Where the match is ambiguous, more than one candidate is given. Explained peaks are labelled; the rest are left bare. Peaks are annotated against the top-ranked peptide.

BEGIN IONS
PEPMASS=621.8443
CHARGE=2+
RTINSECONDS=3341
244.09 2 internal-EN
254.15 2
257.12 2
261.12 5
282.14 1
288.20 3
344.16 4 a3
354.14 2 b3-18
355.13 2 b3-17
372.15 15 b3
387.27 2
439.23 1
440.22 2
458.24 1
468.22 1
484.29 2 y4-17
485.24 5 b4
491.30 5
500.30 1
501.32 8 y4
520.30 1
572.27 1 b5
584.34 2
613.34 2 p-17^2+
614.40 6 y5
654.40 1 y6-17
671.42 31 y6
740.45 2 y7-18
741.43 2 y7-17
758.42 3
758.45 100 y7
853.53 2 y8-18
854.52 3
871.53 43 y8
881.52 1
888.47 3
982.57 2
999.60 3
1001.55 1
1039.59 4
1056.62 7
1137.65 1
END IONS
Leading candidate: QENLSGITPKR
Confidence in the match: 0.95
Not ruled out: none
Chemical formula: C52H91N17O18 | Theoretical neutral mass: 1241.6728 Da | Mass error: +1.0 ppm | Backbone bonds with an ion: 5 of 10 | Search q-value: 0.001 | Stretches of unproven order: Q1-N3, T8-R11

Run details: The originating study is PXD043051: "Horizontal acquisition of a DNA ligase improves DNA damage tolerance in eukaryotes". The sample was obtained from Adineta vaga. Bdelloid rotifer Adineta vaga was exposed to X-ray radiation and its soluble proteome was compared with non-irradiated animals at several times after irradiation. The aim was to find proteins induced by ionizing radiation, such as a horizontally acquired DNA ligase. Conditions of this sample: material: whole animal soluble protein extract. Protease for the digest: trypsin. Analysis was carried out on timsTOF Pro.